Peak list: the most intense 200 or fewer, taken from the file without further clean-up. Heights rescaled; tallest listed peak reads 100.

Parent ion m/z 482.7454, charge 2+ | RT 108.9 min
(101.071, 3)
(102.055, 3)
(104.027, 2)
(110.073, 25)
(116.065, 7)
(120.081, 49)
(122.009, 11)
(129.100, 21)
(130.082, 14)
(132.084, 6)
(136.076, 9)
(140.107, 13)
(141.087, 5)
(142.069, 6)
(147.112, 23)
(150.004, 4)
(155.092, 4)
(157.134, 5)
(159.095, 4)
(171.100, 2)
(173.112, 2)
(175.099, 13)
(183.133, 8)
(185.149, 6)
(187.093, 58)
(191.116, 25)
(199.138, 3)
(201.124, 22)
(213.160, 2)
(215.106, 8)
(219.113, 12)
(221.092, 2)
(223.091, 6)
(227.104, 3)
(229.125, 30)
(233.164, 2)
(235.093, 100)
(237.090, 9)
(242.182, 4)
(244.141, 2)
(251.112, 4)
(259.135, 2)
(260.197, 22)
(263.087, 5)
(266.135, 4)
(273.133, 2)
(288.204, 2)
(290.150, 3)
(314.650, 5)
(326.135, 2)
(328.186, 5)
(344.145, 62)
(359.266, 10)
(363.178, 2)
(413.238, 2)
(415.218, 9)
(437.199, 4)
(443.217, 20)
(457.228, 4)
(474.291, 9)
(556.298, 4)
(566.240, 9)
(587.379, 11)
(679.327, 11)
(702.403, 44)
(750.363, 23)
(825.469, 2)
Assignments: 147.11 y1+ +K, 260.20 y2+ +L, 359.27 y3+ +V, 474.29 y4+ +D, 587.38 y5+ +L, 702.40 y6+ +D, 263.09 b2+ +C[Methylthio]I, 122.01 a1+, 235.09 a2+, 328.19 internal-LDV, 344.15 internal-DLD, 443.22 internal-DLDV, 457.23 internal-IDLD
Best candidate: C[Methylthio]IDLDVLK (prob. 0.99)
PTMs: methylthio (MMTS) blocking on C1
Formula: C41H73N9O13S2
Share of listed intensity explained: 40%
Backbone bonds with an ion: 6 of 7
Neutral mass: 963.476 Da
Order taken from the database: C1-I2

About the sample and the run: The sample was obtained from Campylobacter jejuni subsp. jejuni 81116. Experimental condition: strain: 81116; genome: CP000814; material: cells; extract: periplasmic proteins (osmotic shock, TCA precipitation); medium: BHI with 5% fetal bovine serum; time: 16-18 h; setting: microaerobic, 37 °C. The digest was prepared with trypsin. MS instrument: Q Exactive.